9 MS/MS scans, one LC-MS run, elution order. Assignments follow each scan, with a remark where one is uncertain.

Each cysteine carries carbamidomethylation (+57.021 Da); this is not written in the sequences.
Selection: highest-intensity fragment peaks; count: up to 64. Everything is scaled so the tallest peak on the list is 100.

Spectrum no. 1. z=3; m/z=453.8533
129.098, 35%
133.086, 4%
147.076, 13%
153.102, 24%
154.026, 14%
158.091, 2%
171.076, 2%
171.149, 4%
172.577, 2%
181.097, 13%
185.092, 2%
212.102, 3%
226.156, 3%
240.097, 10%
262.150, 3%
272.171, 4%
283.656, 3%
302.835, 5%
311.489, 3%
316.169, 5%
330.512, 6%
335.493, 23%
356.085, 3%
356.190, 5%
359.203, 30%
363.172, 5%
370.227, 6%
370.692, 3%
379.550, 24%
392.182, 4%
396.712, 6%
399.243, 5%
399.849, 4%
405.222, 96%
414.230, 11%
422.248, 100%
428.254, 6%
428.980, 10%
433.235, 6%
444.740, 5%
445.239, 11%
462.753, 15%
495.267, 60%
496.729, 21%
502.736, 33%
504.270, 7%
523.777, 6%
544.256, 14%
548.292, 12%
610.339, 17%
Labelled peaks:
262.150  y2
359.203  y3
502.736  y8²⁺
335.493  y8³⁺
356.085  b3
158.091  y1-NH3
405.222  y7-H3PO4²⁺
544.256  y9-H3PO4²⁺
147.076  a2
Top candidate: SST[+79.9663]PPRQS[+79.9663]PSR, 50% or SS[+79.9663]TPPRQS[+79.9663]PSR, 20% or S[+79.9663]STPPRQS[+79.9663]PSR, 15% or SS[+79.9663]T[+79.9663]PPRQSPSR, 5%
Positional isomers that this scan does not fully resolve.

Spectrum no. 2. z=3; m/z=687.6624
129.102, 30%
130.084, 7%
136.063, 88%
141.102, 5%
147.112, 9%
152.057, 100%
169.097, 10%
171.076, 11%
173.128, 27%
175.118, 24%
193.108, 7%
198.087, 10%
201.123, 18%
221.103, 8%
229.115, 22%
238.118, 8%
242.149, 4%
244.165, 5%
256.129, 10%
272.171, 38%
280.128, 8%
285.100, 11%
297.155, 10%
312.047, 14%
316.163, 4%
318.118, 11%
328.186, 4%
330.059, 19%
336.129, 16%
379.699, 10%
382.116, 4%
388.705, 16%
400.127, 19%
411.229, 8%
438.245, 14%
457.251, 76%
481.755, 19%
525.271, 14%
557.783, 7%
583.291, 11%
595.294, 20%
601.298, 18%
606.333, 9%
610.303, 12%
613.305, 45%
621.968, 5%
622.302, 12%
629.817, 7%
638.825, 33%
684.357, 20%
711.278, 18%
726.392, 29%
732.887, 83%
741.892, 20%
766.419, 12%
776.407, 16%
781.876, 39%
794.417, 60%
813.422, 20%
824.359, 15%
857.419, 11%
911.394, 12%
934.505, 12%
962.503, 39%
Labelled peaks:
175.118  y1
457.251  y4
711.278  y6
824.359  y7
911.394  y8
606.333  b6
794.417  b8
962.503  b10
481.755  b10²⁺
525.271  b11²⁺
613.305  y6-H3PO4
726.392  y7-H3PO4
813.422  y8-H3PO4
776.407  b8-H2O
388.705  b8-H2O²⁺
610.303  b13-H2O²⁺
766.419  a8
934.505  a10
238.118  internal-GPT-H2O
256.129  internal-GPT
Top candidate: RPPGPTTSPASTSLSS[+79.9663]PGQR, 85% or RPPGPTTSPASTSLS[+79.9663]SPGQR, 5%
Positional isomers that this scan does not fully resolve.

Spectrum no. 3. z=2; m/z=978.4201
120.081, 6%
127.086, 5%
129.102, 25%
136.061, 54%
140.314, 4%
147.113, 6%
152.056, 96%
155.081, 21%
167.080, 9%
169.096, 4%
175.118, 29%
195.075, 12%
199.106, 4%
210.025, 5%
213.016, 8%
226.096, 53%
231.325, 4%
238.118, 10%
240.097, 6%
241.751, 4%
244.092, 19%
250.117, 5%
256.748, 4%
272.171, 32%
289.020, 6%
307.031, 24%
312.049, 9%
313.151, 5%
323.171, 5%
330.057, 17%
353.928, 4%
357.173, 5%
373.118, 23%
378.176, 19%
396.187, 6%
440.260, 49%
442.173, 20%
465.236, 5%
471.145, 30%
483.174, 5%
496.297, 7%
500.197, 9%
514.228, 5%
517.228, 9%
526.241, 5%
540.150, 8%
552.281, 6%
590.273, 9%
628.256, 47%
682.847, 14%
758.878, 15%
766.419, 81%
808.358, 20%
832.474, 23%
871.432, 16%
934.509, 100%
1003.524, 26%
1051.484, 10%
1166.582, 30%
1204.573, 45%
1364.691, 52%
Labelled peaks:
175.118  y1
272.171  y2
440.260  y4
766.419  y7
934.509  y9
155.081  b2
313.151  b4
1003.524  y10-H3PO4
1364.691  y13-H3PO4
682.847  y13-H3PO4²⁺
396.187  b5-H3PO4
127.086  a2
Top candidate: GPAST[+79.9663]PTYS[+79.9663]PAPTQPAPR, 95%

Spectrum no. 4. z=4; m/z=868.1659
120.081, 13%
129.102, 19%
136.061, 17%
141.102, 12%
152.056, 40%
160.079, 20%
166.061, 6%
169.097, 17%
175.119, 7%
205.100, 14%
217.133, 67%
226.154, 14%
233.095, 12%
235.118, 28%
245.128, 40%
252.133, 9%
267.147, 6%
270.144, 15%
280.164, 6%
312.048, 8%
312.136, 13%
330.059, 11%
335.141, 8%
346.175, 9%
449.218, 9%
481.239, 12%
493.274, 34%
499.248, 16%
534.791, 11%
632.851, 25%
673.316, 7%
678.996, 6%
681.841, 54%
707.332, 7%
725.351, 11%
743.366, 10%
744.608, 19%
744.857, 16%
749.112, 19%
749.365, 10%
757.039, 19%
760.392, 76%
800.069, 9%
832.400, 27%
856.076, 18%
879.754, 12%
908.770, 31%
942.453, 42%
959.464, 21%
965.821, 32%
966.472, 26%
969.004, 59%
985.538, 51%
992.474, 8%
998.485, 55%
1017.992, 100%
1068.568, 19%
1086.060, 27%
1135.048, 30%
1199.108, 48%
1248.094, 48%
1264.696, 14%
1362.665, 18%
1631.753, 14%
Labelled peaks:
175.119  y1
760.392  y7
985.538  y9
493.274  y9²⁺
1362.665  y12
681.841  y12²⁺
1017.992  y19²⁺
678.996  y19³⁺
1135.048  y21²⁺
757.039  y21³⁺
1248.094  y23²⁺
832.400  y23³⁺
856.076  y24³⁺
879.754  y25³⁺
908.770  y26³⁺
942.453  y27³⁺
998.485  y29³⁺
233.095  b2
743.366  y7-NH3
1068.568  y10-H3PO4
534.791  y10-H3PO4²⁺
1264.696  y12-H3PO4
632.851  y12-H3PO4²⁺
969.004  y19-H3PO4²⁺
1086.060  y21-H3PO4²⁺
1199.108  y23-H3PO4²⁺
312.136  b3-H2O
205.100  a2
141.102  internal-PA-CO
169.097  internal-PA
217.133  internal-PF-CO
226.154  internal-PK
235.118  internal-PH
245.128  internal-PF
252.133  internal-PAT-H2O
270.144  internal-PAT
346.175  internal-TPF
499.248  internal-PATSAA
120.081  immonium F
Top candidate: MTPFPATSAAPEPHPSTSTAQPVT[+79.9663]PKPTSQATR, 90%
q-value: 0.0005

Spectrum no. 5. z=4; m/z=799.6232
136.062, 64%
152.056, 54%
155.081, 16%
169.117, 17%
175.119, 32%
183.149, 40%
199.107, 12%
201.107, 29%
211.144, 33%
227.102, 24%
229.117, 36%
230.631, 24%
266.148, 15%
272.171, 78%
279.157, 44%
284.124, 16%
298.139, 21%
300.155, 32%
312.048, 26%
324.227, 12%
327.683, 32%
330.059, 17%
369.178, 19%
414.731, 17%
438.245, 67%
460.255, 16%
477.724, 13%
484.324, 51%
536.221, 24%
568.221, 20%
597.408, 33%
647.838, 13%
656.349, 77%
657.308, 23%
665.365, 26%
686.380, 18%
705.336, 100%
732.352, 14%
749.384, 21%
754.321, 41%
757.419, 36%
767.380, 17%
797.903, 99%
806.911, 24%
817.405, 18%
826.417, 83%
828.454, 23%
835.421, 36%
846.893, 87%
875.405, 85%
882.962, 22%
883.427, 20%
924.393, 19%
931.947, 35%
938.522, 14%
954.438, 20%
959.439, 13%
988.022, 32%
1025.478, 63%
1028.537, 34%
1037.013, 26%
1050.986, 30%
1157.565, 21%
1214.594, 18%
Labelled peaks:
175.119  y1
272.171  y2
536.221  y4
754.321  y13²⁺
924.393  y17²⁺
229.117  b2
300.155  b3
657.308  b6
954.438  b9
1025.478  b10
438.245  y4-H3PO4
959.439  y8-H3PO4
705.336  y13-H3PO4²⁺
846.893  y16-H3PO4²⁺
875.405  y17-H3PO4²⁺
931.947  y18-H3PO4²⁺
1037.013  y20-H3PO4²⁺
284.124  internal-PGE
298.139  internal-PEA
324.227  internal-PIL
369.178  internal-PEAA
Top candidate: VEAVEEPEAAPILGPGEPGPQAPSRT[+79.9663]PS[+79.9663]PR, 60% or VEAVEEPEAAPILGPGEPGPQAPS[+79.9663]RTPS[+79.9663]PR, 30%
Positional isomers that this scan does not fully resolve.

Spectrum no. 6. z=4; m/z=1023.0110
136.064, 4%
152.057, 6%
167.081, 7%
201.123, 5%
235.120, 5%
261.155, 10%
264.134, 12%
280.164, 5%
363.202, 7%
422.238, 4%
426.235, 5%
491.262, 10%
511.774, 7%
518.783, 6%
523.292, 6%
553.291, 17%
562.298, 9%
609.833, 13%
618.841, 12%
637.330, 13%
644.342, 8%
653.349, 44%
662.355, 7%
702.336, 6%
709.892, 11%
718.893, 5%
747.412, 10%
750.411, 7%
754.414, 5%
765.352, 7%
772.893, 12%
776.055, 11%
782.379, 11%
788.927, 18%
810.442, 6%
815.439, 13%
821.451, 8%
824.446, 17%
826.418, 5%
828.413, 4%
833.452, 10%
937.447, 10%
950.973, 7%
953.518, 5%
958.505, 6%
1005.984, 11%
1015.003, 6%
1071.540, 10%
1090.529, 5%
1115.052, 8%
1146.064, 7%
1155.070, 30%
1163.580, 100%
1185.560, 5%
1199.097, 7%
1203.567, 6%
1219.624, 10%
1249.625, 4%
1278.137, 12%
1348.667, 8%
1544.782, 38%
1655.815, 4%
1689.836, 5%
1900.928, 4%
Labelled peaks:
261.155  y2
523.292  y4
637.330  y5
750.411  y6
821.451  y7
958.505  y8
1219.624  y10
1348.667  y11
1544.782  y13
772.893  y13²⁺
1900.928  y16
950.973  y16²⁺
1015.003  y17²⁺
1071.540  y18²⁺
1115.052  y19²⁺
1163.580  y20²⁺
776.055  y20³⁺
1199.097  y21²⁺
1249.625  y22²⁺
1278.137  y23²⁺
1655.815  y14-NH3
828.413  y14-NH3²⁺
1005.984  y17-H2O²⁺
1155.070  y20-NH3²⁺
167.081  b2-H3PO4
264.134  b3-H3PO4
363.202  b4-H3PO4
491.262  b5-H3PO4
826.418  b8-H3PO4
511.774  b10-H3PO4²⁺
1203.567  b11-H2O
562.298  b11-H3PO4²⁺
618.841  b12-H3PO4²⁺
662.355  b13-H3PO4²⁺
702.336  b13-H2O²⁺
718.893  b14-H3PO4²⁺
747.412  b15-H3PO4²⁺
833.452  b17-H3PO4²⁺
201.123  internal-VT
235.120  internal-PH
422.238  internal-PPVQ
426.235  internal-PSLQ
Top candidate: S[+79.9663]PPVQPHTPVTISLGTAPSLQNNQPVEFNHAINYVNK, 95%

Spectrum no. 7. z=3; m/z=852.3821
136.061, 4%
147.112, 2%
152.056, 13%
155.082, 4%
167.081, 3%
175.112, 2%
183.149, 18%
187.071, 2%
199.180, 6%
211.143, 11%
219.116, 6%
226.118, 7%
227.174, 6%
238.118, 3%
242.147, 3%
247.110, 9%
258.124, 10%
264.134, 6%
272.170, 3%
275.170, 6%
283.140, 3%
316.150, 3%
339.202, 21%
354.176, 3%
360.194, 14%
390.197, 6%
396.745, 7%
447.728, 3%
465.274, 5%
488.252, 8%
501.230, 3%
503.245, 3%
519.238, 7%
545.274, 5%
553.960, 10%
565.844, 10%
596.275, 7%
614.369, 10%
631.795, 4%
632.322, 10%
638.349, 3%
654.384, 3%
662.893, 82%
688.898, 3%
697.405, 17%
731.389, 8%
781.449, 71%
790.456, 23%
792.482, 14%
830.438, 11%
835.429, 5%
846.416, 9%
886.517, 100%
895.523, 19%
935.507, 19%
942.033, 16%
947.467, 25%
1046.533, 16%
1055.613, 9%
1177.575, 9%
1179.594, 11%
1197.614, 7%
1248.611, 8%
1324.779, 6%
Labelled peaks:
147.112  y1
275.170  y2
390.197  y3
519.238  y4
632.322  y5
731.389  y6
846.416  y7
947.467  y8
1046.533  y9
1177.575  y10
1248.611  y11
247.110  b2
360.194  b3
488.252  b4
545.274  b5
501.230  y4-H2O
219.116  a2
Top candidate: M[+15.9949]VIQGPSS[+79.9663]PQGEAMVTDVLEDQK, 75% or M[+15.9949]VIQGPS[+79.9663]SPQGEAMVTDVLEDQK, 25%
Positional isomers that this scan does not fully resolve.

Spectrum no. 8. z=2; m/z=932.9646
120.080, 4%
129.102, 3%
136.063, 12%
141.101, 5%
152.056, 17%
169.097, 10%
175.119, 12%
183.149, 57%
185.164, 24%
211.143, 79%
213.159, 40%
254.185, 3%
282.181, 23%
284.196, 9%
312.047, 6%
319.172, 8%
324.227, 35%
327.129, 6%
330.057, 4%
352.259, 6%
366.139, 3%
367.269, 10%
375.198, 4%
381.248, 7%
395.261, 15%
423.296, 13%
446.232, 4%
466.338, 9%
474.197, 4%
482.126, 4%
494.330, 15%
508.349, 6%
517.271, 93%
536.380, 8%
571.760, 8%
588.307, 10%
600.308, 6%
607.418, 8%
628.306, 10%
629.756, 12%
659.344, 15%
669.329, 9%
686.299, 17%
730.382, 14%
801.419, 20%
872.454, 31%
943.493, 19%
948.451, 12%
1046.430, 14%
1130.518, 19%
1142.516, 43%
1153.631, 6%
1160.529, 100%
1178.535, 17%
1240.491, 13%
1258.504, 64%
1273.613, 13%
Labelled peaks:
175.119  y1
319.172  y3
517.271  y5
1046.430  y9
1258.504  y11
629.756  y11²⁺
686.299  y12²⁺
213.159  b2
284.196  b3
381.248  b4
494.330  b5
607.418  b6
600.308  y6-H3PO4
948.451  y9-H3PO4
1160.529  y11-H3PO4
1240.491  y11-H2O
1273.613  y12-H3PO4
185.164  a2
466.338  a5
141.101  internal-AP-CO
169.097  internal-AP
183.149  internal-PI-CO
211.143  internal-PI
282.181  internal-LAP
324.227  internal-PIL
327.129  internal-PDN
395.261  internal-LAPI
474.197  internal-PDNF
120.080  immonium F
Top candidate: VLAPILPDNFST[+79.9663]PTGSR, 90% or VLAPILPDNFS[+79.9663]TPTGSR, 10%
Positional isomers that this scan does not fully resolve.

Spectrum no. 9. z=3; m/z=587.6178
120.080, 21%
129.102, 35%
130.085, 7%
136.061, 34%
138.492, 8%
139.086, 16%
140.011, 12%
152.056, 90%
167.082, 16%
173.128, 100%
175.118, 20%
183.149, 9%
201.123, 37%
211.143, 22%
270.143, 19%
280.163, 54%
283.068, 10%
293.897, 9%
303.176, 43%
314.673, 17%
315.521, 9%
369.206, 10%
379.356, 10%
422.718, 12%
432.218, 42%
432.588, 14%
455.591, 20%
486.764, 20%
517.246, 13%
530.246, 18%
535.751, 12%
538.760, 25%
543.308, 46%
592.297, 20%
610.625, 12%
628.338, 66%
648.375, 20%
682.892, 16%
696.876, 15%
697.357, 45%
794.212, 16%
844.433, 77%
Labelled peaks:
175.118  y1
303.176  y2
432.218  y3
628.338  y5
314.673  y5²⁺
535.751  y8²⁺
592.297  y9²⁺
697.357  y11²⁺
201.123  b2
844.433  y7-H3PO4
422.718  y7-H3PO4²⁺
486.764  y8-H3PO4²⁺
543.308  y9-H3PO4²⁺
648.375  y11-H3PO4²⁺
270.143  b3-H3PO4
173.128  a2
183.149  internal-PL-CO
211.143  internal-PL
120.080  immonium F
Top candidate: SLS[+79.9663]PLIKFS[+79.9663]PVEQR, 95% or S[+79.9663]LSPLIKFS[+79.9663]PVEQR, 5%
Positional isomers that this scan does not fully resolve.
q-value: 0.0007

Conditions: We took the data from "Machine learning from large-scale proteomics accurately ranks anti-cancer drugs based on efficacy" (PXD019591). The sample under study is from Homo sapiens. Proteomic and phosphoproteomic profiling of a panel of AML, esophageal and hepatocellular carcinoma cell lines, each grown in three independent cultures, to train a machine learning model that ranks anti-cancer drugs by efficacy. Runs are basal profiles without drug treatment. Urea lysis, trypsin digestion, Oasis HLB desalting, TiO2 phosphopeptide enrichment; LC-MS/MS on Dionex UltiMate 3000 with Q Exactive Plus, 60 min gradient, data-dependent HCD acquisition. The sample: material: cancer cell line. The digestion used trypsin. The instrument used was Q Exactive Plus.